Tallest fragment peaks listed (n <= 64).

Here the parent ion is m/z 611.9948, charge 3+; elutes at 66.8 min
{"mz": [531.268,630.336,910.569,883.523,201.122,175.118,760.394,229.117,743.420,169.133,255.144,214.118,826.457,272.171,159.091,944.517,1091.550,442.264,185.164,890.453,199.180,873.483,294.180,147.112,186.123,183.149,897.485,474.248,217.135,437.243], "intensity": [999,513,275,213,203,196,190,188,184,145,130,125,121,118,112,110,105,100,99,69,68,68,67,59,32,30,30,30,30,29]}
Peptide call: KVFDGVNLAM(+15.99)LVGAMPR, near certain
Mods: oxidation on M10
Elemental formula: C81H136N22O22S2
Calculated mass: 1832.9641 Da
Bond coverage: 9 of 16
Precursor neutral mass: 1832.963 Da
Order not fixed by the main ion series: K1-N7, A14-M15
Fragment matches: 175.12 is y1 | 186.12 is internal VN-CO | 214.12 is internal VN | 229.12 is y4-NH3^2+ | 255.14 is y2-NH3 | 272.17 is y2 | 437.24 is b8^2+ | 474.25 is y4 | 531.27 is y5 | 630.34 is y6 | 743.42 is y7 | 760.39 is b7 | 826.46 is y8-CH4SO | 873.48 is b8 | 890.45 is y8 | 944.52 is b9 | 1091.55 is b10

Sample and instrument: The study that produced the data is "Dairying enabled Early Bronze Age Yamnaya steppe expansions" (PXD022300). Sample conditions: organism: Homo sapiens; material: dental calculus (ancient). enzyme=trypsin. The instrument used was Q Exactive HF.